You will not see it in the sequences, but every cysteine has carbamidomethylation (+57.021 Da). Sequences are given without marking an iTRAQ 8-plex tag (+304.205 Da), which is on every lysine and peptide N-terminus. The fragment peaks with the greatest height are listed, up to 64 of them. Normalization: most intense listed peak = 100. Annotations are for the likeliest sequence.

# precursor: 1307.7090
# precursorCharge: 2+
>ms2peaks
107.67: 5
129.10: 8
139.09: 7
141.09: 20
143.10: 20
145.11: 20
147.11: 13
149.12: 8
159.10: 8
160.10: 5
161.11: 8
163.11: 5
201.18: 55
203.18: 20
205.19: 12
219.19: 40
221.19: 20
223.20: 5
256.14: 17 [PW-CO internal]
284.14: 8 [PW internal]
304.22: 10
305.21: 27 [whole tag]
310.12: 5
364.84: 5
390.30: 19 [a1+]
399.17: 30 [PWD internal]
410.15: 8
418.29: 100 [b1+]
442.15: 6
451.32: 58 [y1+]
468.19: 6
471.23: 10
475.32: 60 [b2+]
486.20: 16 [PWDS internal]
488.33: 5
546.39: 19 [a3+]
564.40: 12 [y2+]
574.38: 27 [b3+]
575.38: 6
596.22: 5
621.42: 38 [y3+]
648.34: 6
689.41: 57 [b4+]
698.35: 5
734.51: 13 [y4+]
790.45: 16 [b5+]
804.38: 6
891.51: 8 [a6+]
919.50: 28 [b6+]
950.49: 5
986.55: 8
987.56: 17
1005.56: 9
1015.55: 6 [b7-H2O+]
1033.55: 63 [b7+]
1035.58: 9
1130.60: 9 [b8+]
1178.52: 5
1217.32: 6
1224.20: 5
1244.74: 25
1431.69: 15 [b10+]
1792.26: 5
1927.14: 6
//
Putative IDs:
1. LGVDTENPWDSFNTLGIK, very high, 99%
Modified residues: only the fixed ones
Elemental formula: C104[13C]14H184N28[15N]2O36
Precursor mass error: +5.1 ppm
Intensity explained: 58%
Bond coverage: 13 of 17
Organism: Phaeodactylum tricornutum
Observed mass: 2613.403 Da

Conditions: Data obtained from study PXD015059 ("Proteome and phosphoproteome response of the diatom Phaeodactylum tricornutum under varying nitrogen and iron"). The sample derives from Phaeodactylum tricornutum. Sample conditions: material: cells. Peptides were produced with trypsin as the protease. The data come from LTQ Orbitrap Velos.